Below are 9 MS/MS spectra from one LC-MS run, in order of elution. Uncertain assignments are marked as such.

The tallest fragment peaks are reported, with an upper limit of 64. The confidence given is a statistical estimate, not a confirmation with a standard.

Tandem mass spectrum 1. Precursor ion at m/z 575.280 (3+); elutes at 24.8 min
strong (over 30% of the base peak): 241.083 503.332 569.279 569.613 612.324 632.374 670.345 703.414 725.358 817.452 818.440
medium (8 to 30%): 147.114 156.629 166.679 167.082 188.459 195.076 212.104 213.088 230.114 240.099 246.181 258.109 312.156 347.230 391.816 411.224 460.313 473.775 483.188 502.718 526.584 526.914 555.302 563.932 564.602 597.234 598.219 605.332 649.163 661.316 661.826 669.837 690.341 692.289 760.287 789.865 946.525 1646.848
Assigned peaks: 147.11 [y_1]; 503.33 [y_4]; 632.37 [y_5]; 703.41 [y_6]; 818.44 [y_7]; 946.53 [y_8]; 473.78 [y_8++]; 555.30 [y_9++]; 612.32 [y_10++]; 669.84 [y_11++]; 258.11 [b_2]; 725.36 [y_12-NH3++]; 240.10 [b_2-H2O]; 241.08 [b_2-NH3]; 483.19 [b_4-H2O]; 597.23 [b_5-H2O]; 760.29 [b_6-H2O]; 230.11 [a_2]; 569.28 [precursor-H2O+++]; 569.61 [precursor-H2O+++ M+1]
Peptide matches:
* QEQDNYKN(deam)AESLRK, probability 98%
Modifications: deamidation on N8
Protein: Paramyosin (MEDL_24660, A0A8S3RM96)
Precursor neutral mass: 1722.818 Da
Residues the ladder does not order: Q1-E2, S11-R13

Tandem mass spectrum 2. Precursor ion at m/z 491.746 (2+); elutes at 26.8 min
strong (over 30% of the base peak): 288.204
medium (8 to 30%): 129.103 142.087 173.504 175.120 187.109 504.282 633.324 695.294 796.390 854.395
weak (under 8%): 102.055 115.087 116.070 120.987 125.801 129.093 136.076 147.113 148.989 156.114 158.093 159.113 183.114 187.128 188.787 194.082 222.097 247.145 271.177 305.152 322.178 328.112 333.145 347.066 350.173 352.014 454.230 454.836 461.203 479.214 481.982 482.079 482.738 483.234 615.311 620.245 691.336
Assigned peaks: 175.12 [y_1]; 288.20 [y_2]; 504.28 [y_4]; 633.32 [y_5]; 796.39 [y_6]; 350.17 [b_2]; 479.21 [b_3]; 695.29 [b_5]; 158.09 [y_1-NH3]; 271.18 [y_2-NH3]; 615.31 [y_5-H2O]; 333.15 [b_2-NH3]; 461.20 [b_3-H2O]; 159.11 [a_1]; 322.18 [a_2]; 482.74 [precursor-H2O++]; 483.23 [precursor-NH3++]; 102.06 [imm E]; 136.08 [imm Y]
Peptide matches:
* K(cm)YETDIR, probability 70%
Precursor neutral mass: 981.477 Da

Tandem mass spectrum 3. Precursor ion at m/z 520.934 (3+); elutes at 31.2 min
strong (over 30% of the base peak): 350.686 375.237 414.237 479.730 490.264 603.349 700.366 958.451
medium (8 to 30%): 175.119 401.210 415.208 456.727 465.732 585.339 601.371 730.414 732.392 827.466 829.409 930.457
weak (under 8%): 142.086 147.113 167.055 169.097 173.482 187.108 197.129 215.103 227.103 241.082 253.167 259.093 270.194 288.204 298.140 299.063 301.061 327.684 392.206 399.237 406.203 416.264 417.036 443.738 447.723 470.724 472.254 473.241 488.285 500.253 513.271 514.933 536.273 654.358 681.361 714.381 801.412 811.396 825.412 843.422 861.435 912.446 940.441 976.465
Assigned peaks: 175.12 [y_1]; 288.20 [y_2]; 375.24 [y_3]; 490.26 [y_4]; 603.35 [y_5]; 732.39 [y_6]; 861.44 [y_7]; 976.47 [y_8]; 270.19 [b_2]; 399.24 [b_3]; 585.34 [b_4]; 700.37 [b_5]; 350.69 [b_5++]; 829.41 [b_6]; 415.21 [b_6++]; 958.45 [b_7]; 479.73 [b_7++]; 536.27 [b_8++]; 472.25 [y_4-H2O]; 473.24 [y_4-NH3]; 714.38 [y_6-H2O]; 843.42 [y_7-H2O]; 253.17 [b_2-NH3]; 811.40 [b_6-H2O]; 406.20 [b_6-H2O++]; 940.44 [b_7-H2O]; 470.72 [b_7-H2O++]; 801.41 [a_6]; 930.46 [a_7]; 514.93 [precursor-H2O+++]; 241.08 [int EE-H2O]; 259.09 [int EE]
Peptide matches:
* LREK(cm)DEEIDSIR, probability 75%
Precursor neutral mass: 1559.780 Da

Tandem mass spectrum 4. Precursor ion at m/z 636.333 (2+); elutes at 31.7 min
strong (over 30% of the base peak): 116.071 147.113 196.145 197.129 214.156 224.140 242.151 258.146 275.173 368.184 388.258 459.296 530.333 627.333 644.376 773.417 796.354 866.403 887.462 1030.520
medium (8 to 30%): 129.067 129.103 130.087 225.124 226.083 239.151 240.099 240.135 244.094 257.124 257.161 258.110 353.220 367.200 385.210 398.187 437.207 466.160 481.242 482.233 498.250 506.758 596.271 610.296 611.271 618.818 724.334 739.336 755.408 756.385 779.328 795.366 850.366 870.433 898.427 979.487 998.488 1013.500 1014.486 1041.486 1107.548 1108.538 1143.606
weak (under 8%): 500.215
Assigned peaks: 147.11 [y_1]; 275.17 [y_2]; 388.26 [y_3]; 459.30 [y_4]; 530.33 [y_5]; 644.38 [y_6]; 773.42 [y_7]; 887.46 [y_8]; 1030.52 [y_9]; 1143.61 [y_10]; 242.15 [b_2]; 385.21 [b_3]; 129.10 [y_1-H2O]; 130.09 [y_1-NH3]; 257.16 [y_2-H2O]; 258.15 [y_2-NH3]; 755.41 [y_7-H2O]; 756.39 [y_7-NH3]; 870.43 [y_8-NH3]; 1013.50 [y_9-NH3]; 506.76 [y_9-H2O++]; 224.14 [b_2-H2O]; 225.12 [b_2-NH3]; 367.20 [b_3-H2O]; 368.18 [b_3-NH3]; 481.24 [b_4-H2O]; 611.27 [b_5-NH3]; 724.33 [b_6-H2O]; 795.37 [b_7-H2O]; 796.35 [b_7-NH3]; 866.40 [b_8-H2O]; 979.49 [b_9-H2O]; 1107.55 [b_10-H2O]; 1108.54 [b_10-NH3]; 214.16 [a_2]; 627.33 [precursor-H2O++]; 226.08 [int NE-H2O]; 240.10 [int E(me)N-H2O]; 244.09 [int NE]; 257.12 [int NAA]; 258.11 [int E(me)N]
Peptide matches:
* QLE(me)NENAALQK, probability 90%
Modifications: methylation on E3
Protein: Paramyosin (MEDL_24660, A0A8S3RM96)
Precursor neutral mass: 1270.651 Da
Residues the ladder does not order: none

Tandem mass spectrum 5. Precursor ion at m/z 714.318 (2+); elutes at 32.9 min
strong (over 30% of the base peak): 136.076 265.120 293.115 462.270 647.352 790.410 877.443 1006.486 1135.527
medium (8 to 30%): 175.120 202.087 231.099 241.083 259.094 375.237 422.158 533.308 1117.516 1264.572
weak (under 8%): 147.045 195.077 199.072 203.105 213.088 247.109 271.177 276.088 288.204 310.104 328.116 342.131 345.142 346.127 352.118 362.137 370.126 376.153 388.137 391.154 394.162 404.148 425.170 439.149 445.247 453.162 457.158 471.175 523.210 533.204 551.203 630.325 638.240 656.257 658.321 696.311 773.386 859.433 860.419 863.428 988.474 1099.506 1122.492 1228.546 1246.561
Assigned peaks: 175.12 [y_1]; 288.20 [y_2]; 375.24 [y_3]; 462.27 [y_4]; 533.31 [y_5]; 647.35 [y_6]; 790.41 [y_7]; 877.44 [y_8]; 1006.49 [y_9]; 1135.53 [y_10]; 1264.57 [y_11]; 293.12 [b_2]; 422.16 [b_3]; 551.20 [b_4]; 638.24 [b_5]; 271.18 [y_2-NH3]; 445.25 [y_4-NH3]; 630.33 [y_6-NH3]; 773.39 [y_7-NH3]; 859.43 [y_8-H2O]; 860.42 [y_8-NH3]; 988.47 [y_9-H2O]; 1117.52 [y_10-H2O]; 1246.56 [y_11-H2O]; 404.15 [b_3-H2O]; 265.12 [a_2]; 394.16 [a_3]; 523.21 [a_4]; 203.11 [int SE(me)-CO]; 213.09 [int SE(me)-H2O]; 231.10 [int SE(me)]; 241.08 [int EE-H2O]; 259.09 [int EE]; 328.12 [int EES-H2O]; 345.14 [int SE(me)N]; 346.13 [int EES]; 370.13 [int EEE-H2O]; 388.14 [int EEE]; 136.08 [imm Y]
Peptide matches:
* YEEESE(me)NASSLR, probability 90%
Modifications: methylation on E6
Protein: Paramyosin (MEDL_24660, A0A8S3RM96)
Precursor neutral mass: 1426.621 Da
Residues the ladder does not order: none

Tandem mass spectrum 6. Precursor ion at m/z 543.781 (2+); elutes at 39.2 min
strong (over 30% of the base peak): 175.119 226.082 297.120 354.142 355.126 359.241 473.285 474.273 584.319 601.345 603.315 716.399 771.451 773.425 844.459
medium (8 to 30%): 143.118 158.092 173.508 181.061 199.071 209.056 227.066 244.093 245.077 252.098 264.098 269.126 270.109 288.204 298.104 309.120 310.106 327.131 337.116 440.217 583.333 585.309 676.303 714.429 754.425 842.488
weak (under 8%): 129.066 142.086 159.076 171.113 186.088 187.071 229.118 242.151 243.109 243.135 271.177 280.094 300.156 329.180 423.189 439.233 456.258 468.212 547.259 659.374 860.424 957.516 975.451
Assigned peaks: 175.12 [y_1]; 288.20 [y_2]; 359.24 [y_3]; 473.29 [y_4]; 601.35 [y_5]; 714.43 [y_6]; 771.45 [y_7]; 842.49 [y_8]; 957.52 [y_9]; 245.08 [b_2]; 158.09 [y_1-NH3]; 271.18 [y_2-NH3]; 456.26 [y_4-NH3]; 584.32 [y_5-NH3]; 754.43 [y_7-NH3]; 227.07 [b_2-H2O]; 298.10 [b_3-H2O]; 355.13 [b_4-H2O]; 468.21 [b_5-H2O]; 129.07 [int AG]; 143.12 [int GL-CO]; 159.08 [int N(deam)A-CO]; 171.11 [int GL]; 186.09 [int NA]; 187.07 [int N(deam)A]; 242.15 [int LQ]; 243.11 [int QN]; 244.09 [int N(deam)AG]
Peptide matches:
* EN(deam)AGLQNALR, probability 98%
Modifications: deamidation on N2
Protein: Paramyosin (MEDL_24660, A0A8S3RM96)
Precursor neutral mass: 1085.547 Da
Residues the ladder does not order: none

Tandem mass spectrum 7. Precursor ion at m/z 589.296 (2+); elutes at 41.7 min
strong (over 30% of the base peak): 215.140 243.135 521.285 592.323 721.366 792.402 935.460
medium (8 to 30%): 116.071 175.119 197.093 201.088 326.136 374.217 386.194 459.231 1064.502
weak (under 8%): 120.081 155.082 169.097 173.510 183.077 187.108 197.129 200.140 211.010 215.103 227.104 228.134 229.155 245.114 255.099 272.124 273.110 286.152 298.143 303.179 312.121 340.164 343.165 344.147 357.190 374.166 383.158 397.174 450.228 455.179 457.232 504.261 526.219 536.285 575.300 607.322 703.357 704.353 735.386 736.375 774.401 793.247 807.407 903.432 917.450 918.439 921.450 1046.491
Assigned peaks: 175.12 [y_1]; 303.18 [y_2]; 374.22 [y_3]; 521.29 [y_4]; 592.32 [y_5]; 721.37 [y_6]; 792.40 [y_7]; 935.46 [y_8]; 1064.50 [y_9]; 243.14 [b_2]; 386.19 [b_3]; 457.23 [b_4]; 286.15 [y_2-NH3]; 357.19 [y_3-NH3]; 504.26 [y_4-NH3]; 575.30 [y_5-NH3]; 703.36 [y_6-H2O]; 917.45 [y_8-H2O]; 918.44 [y_8-NH3]; 459.23 [y_8-H2O++]; 1046.49 [y_9-H2O]; 215.14 [a_2]; 183.08 [int AE-H2O]; 187.11 [int E(me)A-CO]; 197.09 [int E(me)A-H2O]; 201.09 [int AE]; 215.10 [int E(me)A]; 245.11 [int EE(me)-CO]; 255.10 [int EE(me)-H2O]; 272.12 [int AEA]; 273.11 [int EE(me)]; 326.14 [int EE(me)A-H2O]; 344.15 [int EE(me)A]; 120.08 [imm F]
Peptide matches:
* LEE(me)AEAFAQR, probability 90%
Modifications: methylation on E3
Protein: Paramyosin (MEDL_24660, A0A8S3RM96)
Precursor neutral mass: 1176.577 Da
Residues the ladder does not order: none

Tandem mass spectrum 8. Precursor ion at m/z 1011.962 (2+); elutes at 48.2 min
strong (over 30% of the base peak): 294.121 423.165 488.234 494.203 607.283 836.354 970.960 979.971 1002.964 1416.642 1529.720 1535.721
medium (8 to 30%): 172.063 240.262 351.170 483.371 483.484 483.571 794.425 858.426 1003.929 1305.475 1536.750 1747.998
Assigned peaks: 351.17 [y_3]; 488.23 [y_4]; 858.43 [y_7]; 1416.64 [y_12]; 1529.72 [y_13]; 294.12 [b_2]; 423.17 [b_3]; 494.20 [b_4]; 607.28 [b_5]; 836.35 [b_7]; 1535.72 [b_13]; 979.97 [precursor-CH4SO++]; 1002.96 [precursor-H2O++]
Peptide matches:
* (fo)-HQEALNDLTDQLEHM(ox)GK, probability 90%
Modifications: formylation on the N-terminus and oxidation on M15
Protein: Paramyosin (MEDL_24660, A0A8S3RM96)
Precursor neutral mass: 2021.909 Da
Residues the ladder does not order: H1-Q2, N6-D7, L8-D10, Q11-E13, M15-K17

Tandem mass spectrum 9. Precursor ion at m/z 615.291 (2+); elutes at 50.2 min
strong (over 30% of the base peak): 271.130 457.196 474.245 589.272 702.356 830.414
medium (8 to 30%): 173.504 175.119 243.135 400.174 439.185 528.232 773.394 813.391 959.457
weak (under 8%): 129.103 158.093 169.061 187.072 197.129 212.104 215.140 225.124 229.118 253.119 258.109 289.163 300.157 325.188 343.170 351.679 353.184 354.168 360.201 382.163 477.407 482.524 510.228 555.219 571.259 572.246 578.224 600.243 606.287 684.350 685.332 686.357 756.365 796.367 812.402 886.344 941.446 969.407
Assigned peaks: 175.12 [y_1]; 289.16 [y_2]; 360.20 [y_3]; 474.25 [y_4]; 589.27 [y_5]; 702.36 [y_6]; 351.68 [y_6++]; 773.39 [y_7]; 830.41 [y_8]; 959.46 [y_9]; 271.13 [b_2]; 400.17 [b_3]; 457.20 [b_4]; 528.23 [b_5]; 158.09 [y_1-NH3]; 343.17 [y_3-NH3]; 571.26 [y_5-H2O]; 572.25 [y_5-NH3]; 684.35 [y_6-H2O]; 685.33 [y_6-NH3]; 756.37 [y_7-NH3]; 812.40 [y_8-H2O]; 813.39 [y_8-NH3]; 941.45 [y_9-H2O]; 253.12 [b_2-H2O]; 382.16 [b_3-H2O]; 439.19 [b_4-H2O]; 243.14 [a_2]; 606.29 [precursor-H2O++]; 169.06 [int EG-H2O]; 187.07 [int EG]; 229.12 [int LD]; 258.11 [int EGA]; 300.16 [int LEG]
Peptide matches:
* (fo)-ELEGALDNANR, probability 85%
Modifications: formylation on the N-terminus
Protein: Paramyosin (MEDL_24660, A0A8S3RM96)
Precursor neutral mass: 1228.567 Da
Residues the ladder does not order: E1-L2

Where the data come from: Sample from Mytilus edulis. Proteolysis: trypsin. For these measurements the instrument was Orbitrap Fusion.